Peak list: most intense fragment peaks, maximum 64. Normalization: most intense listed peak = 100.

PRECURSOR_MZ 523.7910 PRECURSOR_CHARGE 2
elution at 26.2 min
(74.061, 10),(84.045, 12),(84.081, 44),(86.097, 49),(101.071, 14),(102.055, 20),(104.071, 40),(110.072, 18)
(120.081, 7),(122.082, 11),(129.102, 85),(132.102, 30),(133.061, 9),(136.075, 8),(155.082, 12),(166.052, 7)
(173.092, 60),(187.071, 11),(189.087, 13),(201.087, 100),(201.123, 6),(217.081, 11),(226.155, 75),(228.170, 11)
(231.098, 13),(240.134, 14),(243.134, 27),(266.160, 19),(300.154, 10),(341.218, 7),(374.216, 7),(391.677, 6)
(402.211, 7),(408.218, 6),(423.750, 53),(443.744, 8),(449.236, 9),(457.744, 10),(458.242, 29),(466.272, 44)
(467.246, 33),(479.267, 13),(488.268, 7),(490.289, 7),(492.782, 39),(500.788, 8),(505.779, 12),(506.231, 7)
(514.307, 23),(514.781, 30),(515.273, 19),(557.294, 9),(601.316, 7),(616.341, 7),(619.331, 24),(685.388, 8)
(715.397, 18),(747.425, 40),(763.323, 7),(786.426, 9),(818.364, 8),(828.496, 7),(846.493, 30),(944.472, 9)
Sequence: AEVKEKTEL (confidence 0.99)
Calculated mass: 1045.5655 Da; Precursor error: +1.8 ppm; Matched intensity: 52%; Bond coverage: 7 of 8; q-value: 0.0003; Protein: Centromere protein F (CENPF, P49454); Protein's organism: Homo sapiens; Observed mass: 1045.567 Da; Residues whose order the peaks leave open: T7-E8
Identified fragments:
| m/z | ion |
|---|---|
| 201.087 | b2 |
| 173.092 | a2 |
| 423.750 | y7++ |
| 86.097 | L/I immonium |
| 84.081 | K-NH3 immonium |
| 747.425 | y6 |
| 846.493 | y7 |
| 132.102 | y1 |
| 514.781 | prec-H2O++ |
| 458.242 | b8++ |
| 243.134 | y2-H2O |
| 619.331 | y5 |
| 102.055 | E immonium |
| 515.273 | prec-NH3++ |
| 479.267 | y8-H2O++ |
| 231.098 | internal TE |
| 84.045 | E-H2O immonium |
| 228.170 | internal VK |
| 74.061 | T immonium |
| 300.154 | b3 |
| 557.294 | b5 |
| 449.236 | b8-H2O++ |
| 685.388 | b6 |
| 488.268 | y8++ |
| 490.289 | y4 |
| 374.216 | y6++ |
| 601.316 | y5-H2O |

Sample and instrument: Sample species: Homo sapiens. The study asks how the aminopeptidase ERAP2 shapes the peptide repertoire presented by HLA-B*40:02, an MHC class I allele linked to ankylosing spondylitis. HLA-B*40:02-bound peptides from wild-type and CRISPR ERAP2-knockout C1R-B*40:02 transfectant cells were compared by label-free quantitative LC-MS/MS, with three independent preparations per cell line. Recorded for this sample: strain: HMy2.C1R transfected with HLA-B*40:02; material: B lymphoblastoid cells; extract: HLA class I-bound peptides (W6/32 immunoaffinity, acid elution). Data were acquired on peptides that had not been treated with a protease. For these measurements the instrument was Q Exactive and fragmentation was done by HCD.